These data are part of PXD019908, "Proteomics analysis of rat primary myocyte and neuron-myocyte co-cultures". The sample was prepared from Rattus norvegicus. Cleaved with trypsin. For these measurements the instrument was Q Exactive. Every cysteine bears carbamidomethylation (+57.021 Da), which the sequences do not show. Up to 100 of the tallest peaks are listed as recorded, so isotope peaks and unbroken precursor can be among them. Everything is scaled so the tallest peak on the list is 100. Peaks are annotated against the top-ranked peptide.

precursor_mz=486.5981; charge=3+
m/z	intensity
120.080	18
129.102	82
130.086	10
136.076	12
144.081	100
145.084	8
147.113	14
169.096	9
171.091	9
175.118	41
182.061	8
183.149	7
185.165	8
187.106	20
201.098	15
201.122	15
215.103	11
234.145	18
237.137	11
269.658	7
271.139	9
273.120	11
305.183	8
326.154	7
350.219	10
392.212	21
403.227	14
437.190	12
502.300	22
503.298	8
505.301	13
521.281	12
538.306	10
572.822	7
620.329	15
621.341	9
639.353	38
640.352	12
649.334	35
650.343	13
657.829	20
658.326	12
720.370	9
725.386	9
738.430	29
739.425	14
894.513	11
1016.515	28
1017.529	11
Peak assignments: y1 +K (147.113), y2 +S (234.145), y3 +A (305.183), y4 +S (392.212), y5 +I (505.301), y6 +D (620.329), y10 (1016.515), y11^2 +K (572.822), b2 +VD (215.103), b7 (725.386), y1-H2O (129.102), y1-NH3 (130.086), a2 (187.106)
Candidate peptides:
- VDVKGPELDISASK (prob. 0.99)
Formula: C63H108N16O23
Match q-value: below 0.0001
Order not shown by the fragments: V1-D2, G5-E7